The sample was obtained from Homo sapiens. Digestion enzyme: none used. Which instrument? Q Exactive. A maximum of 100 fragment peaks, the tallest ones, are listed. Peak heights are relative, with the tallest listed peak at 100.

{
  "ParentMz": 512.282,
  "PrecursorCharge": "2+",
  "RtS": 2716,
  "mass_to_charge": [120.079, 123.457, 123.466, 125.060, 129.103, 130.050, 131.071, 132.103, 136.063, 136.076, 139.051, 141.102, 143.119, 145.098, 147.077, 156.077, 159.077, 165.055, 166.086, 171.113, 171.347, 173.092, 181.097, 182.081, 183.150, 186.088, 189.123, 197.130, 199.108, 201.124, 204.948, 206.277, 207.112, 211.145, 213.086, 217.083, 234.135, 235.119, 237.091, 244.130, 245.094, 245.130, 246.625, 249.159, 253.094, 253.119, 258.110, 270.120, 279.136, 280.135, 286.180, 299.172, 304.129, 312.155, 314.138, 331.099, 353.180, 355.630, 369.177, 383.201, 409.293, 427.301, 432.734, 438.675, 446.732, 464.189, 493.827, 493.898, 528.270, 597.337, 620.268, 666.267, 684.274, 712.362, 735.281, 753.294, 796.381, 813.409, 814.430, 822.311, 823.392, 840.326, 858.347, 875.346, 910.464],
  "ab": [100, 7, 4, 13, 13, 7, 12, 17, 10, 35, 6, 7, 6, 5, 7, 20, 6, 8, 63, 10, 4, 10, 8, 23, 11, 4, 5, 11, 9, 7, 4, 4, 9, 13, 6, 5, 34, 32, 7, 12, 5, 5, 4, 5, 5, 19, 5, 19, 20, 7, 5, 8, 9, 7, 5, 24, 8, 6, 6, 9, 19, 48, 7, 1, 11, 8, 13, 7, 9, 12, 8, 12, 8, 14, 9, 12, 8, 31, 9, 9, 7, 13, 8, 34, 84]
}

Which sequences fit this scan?
LPTDTLLNH
Match probability: 0.99

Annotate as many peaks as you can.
{"156.08": "y1+", "270.12": "y2+", "383.20": "y3+", "597.34": "y5+", "299.17": "y5++", "712.36": "y6+", "813.41": "y7+", "910.46": "y8+", "211.15": "b2+", "528.27": "b5+", "253.09": "y2-NH3+", "796.38": "y7-NH3+", "446.73": "y8-H2O++", "183.15": "a2+", "314.14": "PTD internal"}

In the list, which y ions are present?
y1, y2, y3, y5, y6, y7 and y8.